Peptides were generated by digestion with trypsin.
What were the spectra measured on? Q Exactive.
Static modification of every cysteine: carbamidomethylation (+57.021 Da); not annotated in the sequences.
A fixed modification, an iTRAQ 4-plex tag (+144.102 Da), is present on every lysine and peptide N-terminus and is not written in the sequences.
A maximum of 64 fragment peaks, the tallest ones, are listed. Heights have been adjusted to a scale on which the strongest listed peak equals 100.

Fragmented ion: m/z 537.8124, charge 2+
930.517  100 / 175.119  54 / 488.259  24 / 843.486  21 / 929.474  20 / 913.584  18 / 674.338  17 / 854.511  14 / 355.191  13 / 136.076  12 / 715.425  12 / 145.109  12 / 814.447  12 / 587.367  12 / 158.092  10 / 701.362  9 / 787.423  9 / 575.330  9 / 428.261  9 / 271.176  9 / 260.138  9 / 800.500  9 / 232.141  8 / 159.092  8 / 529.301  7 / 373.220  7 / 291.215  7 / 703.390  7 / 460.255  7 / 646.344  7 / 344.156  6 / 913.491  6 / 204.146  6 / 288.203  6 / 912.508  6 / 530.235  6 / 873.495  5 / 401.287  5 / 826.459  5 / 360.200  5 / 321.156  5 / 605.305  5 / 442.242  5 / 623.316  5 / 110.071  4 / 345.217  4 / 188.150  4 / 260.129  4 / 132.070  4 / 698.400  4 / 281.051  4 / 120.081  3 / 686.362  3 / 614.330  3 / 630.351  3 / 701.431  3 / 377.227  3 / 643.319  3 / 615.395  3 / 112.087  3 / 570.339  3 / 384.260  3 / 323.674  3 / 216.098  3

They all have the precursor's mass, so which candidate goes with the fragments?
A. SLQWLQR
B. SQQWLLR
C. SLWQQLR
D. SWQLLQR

Answer: B, SQQWLLR. Looking at matched b and y ions, we get 3 for A, 11 for B, 5 for C and 3 for D.

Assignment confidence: 99%
Fragment matches: 112.087 [R-17 immonium]; 145.109 [whole tag]; 158.092 [y1-17]; 159.092 [W immonium]; 175.119 [y1]; 204.146 [a1]; 232.141 [b1]; 271.176 [y2-17]; 288.203 [y2]; 360.200 [b2]; 384.260 [y3-17]; 401.287 [y3]; 488.259 [b3]; 529.301 [precursor-17(2+)]; 570.339 [y4-17]; 587.367 [y4]; 646.344 [a4]; 674.338 [b4]; 698.400 [y5-17]; 715.425 [y5]; 787.423 [b5]; 826.459 [y6-17]; 843.486 [y6]